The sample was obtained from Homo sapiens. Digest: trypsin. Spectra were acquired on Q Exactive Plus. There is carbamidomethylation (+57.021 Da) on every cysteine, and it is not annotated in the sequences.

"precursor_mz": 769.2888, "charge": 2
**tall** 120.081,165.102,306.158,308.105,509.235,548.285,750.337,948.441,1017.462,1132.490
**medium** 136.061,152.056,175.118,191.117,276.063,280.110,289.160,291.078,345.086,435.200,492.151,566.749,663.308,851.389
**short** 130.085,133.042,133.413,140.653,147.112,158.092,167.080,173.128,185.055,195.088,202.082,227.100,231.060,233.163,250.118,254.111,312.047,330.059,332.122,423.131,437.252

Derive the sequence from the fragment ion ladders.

The precursor ion (m/z 769.2888, charge 2+) has a neutral mass of 1536.563 Da.

y ladder as read from the C-terminus, with water plus a proton (19.018) as the base:
y1 175.118: +156.100 = R
y2 306.158: +131.040 = M
y3 435.200: +129.042 = E
y4 548.285: +113.085 = L/I
y5 663.308: +115.023 = D
y6 750.337: +87.029 = S
y7 851.389: +101.052 = T
y8 948.441: +97.052 = P
Gap from the last y ion to MH+: 589.13 = an unresolved gap

b series, N-terminal residue first, counted from a proton (1.007):
b2 308.105: +307.098 = maybe C(+57.02) + F; order not shown
b3 423.131: +115.026 = D

Given the precursor mass, the b ion at 423.131 and the y ion at 948.441 break bonds that are 167.01 apart: S(+79.97)

These singly charged ions give only part of the sequence: (307.098 Da)DS[Phospho]PTSDLEMR. I and L are not distinguished.

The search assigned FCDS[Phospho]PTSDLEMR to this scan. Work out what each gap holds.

307.098 = FC[Carbamidomethyl] (calculated 307.099)
The peptide's calculated mass is 1536.563 Da.

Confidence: confident
Annotation: y10-98 = 1132.49, y8 = 948.44, immonium F = 120.08, y9-98^2 = 509.24, y2 = 306.16, y4 = 548.29, b2 = 308.11, y9-98 = 1017.46, y6 = 750.34, y1 = 175.12, y7 = 851.39, y5 = 663.31, b4-98 = 492.15, y3 = 435.20, int CD = 276.06, a2 = 280.11, y10-98^2 = 566.75, b3 = 423.13, immonium C(cam) = 133.04, y1-17 = 158.09